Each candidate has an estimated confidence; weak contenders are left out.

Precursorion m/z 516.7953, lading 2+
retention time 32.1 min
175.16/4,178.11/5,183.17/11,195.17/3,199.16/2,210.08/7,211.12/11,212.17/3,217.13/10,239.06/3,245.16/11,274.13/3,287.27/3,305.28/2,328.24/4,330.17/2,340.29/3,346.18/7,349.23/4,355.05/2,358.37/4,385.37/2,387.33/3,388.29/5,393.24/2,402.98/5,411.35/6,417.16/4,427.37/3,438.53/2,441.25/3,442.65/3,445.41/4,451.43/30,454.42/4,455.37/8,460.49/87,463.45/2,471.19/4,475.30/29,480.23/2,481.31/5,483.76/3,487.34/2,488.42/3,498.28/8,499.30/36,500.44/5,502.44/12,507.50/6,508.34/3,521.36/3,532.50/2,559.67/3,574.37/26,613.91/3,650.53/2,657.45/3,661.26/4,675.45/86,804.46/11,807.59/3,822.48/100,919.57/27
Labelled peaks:
* 175.16 = y1
* 388.29 = y3
* 475.30 = y4
* 574.37 = y5
* 675.45 = y6
* 822.48 = y7
* 919.57 = y8
* 460.49 = y8(2+)
* 211.12 = b2
* 358.37 = b3
* 657.45 = y6-H2O
* 804.46 = y7-H2O
* 451.43 = y8-H2O(2+)
* 340.29 = b3-H2O
* 441.25 = b4-H2O
* 183.17 = a2
* 330.17 = a3
ID: LPFTVSVNR
Probability: 99%
Elemental formula: C47H77N13O13 | Precursor mass error: -0.3 ppm | Explained intensity: 66% | Bonds covered: 7 of 8 | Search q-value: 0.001 | Observed mass: 1031.576 Da | Residues whose order the peaks leave open: V7-N8

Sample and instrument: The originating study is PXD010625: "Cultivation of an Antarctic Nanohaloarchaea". Enzyme used for proteolysis: trypsin. Spectra were acquired on Orbitrap Fusion Lumos. MS2 resolution: low (0.5 m/z tolerance).